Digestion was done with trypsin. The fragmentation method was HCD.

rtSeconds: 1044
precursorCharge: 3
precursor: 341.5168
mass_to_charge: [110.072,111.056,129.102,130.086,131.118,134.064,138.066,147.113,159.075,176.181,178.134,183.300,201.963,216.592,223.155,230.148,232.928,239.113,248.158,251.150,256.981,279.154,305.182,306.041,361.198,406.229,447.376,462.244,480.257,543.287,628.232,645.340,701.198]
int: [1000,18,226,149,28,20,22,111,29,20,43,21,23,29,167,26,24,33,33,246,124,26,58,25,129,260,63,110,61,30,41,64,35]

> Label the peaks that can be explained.
110.072 is immonium H | 129.102 is y1-H2O | 130.086 is y1-NH3 | 147.113 is y1 | 159.075 is int. TG | 223.155 is a2 | 230.148 is y2-H2O | 239.113 is int. TH | 248.158 is y2 | 251.150 is b2 | 305.182 is y3 | 361.198 is b3-H2O | 406.229 is y4 | 462.244 is b4-H2O | 480.257 is b4 | 543.287 is y5

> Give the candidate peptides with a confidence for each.
HLQTHTGTK (high, 99%)

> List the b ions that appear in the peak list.
b2 and b4.